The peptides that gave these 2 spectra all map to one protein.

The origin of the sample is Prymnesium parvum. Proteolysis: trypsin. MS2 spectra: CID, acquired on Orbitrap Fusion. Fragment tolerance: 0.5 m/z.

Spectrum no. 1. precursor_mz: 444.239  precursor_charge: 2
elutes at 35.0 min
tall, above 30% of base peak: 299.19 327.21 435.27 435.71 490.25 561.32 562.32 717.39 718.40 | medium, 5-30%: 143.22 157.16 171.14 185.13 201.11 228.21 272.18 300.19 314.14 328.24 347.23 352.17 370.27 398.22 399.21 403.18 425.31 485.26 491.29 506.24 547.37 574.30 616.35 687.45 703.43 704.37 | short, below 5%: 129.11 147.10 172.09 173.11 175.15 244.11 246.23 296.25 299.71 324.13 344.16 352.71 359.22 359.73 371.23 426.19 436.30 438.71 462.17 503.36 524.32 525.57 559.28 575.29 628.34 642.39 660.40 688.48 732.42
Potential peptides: {"AVGVASPMR": "98%"}
Peak assignments: 175.15 -> y1 | 403.18 -> y3 | 490.25 -> y4 | 561.32 -> y5 | 660.40 -> y6 | 717.39 -> y7 | 359.22 -> y7++ | 171.14 -> b2 | 228.21 -> b3 | 327.21 -> b4 | 398.22 -> b5 | 485.26 -> b6 | 157.16 -> y1-H2O | 642.39 -> y6-H2O | 143.22 -> a2 | 370.27 -> a5 | 435.71 -> precursor-H2O++ | 399.21 -> b5 isotope | 491.29 -> y4 isotope | 562.32 -> y5 isotope | 718.40 -> y7 isotope

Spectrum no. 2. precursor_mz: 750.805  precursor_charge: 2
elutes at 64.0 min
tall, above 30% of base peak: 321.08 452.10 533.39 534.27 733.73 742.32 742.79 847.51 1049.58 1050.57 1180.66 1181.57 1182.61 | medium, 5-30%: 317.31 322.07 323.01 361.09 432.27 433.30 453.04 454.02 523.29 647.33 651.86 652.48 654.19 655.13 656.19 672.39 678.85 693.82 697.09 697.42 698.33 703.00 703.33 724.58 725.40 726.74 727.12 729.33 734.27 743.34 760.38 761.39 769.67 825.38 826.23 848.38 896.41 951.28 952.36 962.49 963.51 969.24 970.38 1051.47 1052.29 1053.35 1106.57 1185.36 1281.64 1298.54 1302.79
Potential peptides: {"C(+57.02)C(+57.02)MSDSNLTDLGK": "99%"}
Peak assignments: 317.31 -> y3 | 432.27 -> y4 | 533.39 -> y5 | 760.38 -> y7 | 847.51 -> y8 | 962.49 -> y9 | 1049.58 -> y10 | 1180.66 -> y11 | 321.08 -> b2 | 452.10 -> b3 | 654.19 -> b5 | 951.28 -> b8-NH3 | 742.79 -> precursor-NH3++ | 655.13 -> b5 isotope | 952.36 -> b8-NH3 isotope

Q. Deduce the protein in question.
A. phosphoenolpyruvate carboxylase (AB1Y20_013305, A0AB34IN59).

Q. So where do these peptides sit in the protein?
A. AVGVASPMR (551-559), CCMSDSNLTDLGK (846-858).

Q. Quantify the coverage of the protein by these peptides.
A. 2% coverage, from 22 of 947 residues.